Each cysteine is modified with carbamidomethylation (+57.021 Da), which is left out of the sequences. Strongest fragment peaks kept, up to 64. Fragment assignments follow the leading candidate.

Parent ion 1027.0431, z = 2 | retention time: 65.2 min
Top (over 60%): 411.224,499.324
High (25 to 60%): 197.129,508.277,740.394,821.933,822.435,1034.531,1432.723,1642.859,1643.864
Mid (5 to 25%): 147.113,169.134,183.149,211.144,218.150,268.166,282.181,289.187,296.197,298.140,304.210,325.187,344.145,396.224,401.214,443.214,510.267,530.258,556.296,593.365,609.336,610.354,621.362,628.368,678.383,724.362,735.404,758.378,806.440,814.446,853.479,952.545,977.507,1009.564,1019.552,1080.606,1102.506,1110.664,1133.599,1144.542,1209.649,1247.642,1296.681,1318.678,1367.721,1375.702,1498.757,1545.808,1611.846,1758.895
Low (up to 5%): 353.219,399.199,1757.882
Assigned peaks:
147.11	y1
218.15	y2
289.19	y3
499.32	y5
628.37	y6
814.45	y7
977.51	y8
1034.53	y9
1133.60	y10
1247.64	y11
1318.68	y12
1375.70	y13
1432.72	y14
1545.81	y15
1642.86	y16
821.93	y16^2
1757.88	y17
197.13	b2
296.20	b3
411.22	b4
508.28	b5
621.36	b6
678.38	b7
735.40	b8
806.44	b9
1019.55	b11
610.35	y6-H2O
169.13	a2
593.37	a6
183.15	internal PL-CO
211.14	internal PL
268.17	internal PLG
282.18	internal PIA
325.19	internal PLGG
353.22	internal PIAA
396.22	internal PLGGA
510.27	internal PLGGAN
822.44	y16^2+i
1643.86	y16+i
1758.90	y17+i
What it could be: {"(+26)-LGVDPLGGANVGYWEPIAAK": 0.85}
Mods: an acetaldehyde adduct on the N-terminus | Calculated monoisotopic mass: 2052.0680 Da | Precursor error: +1.8 ppm | Intensity explained: 70% | Protein's organism: Synechocystis sp. | Neutral mass: 2052.072 Da | Order taken from the database: L1-G2, P16-I17

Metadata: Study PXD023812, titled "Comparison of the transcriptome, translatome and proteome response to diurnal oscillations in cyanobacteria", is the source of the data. The sample was sourced from Synechocystis sp. PCC 6803 substr. GT-I. Sample conditions: strain: PCC 6803 substrain GT-I; material: cells; medium: BG-11; setting: turbidostat photobioreactor, artificial day-night light regime, 7% CO2. Proteins were cut into peptides with trypsin. Measured on Q Exactive HF (HCD).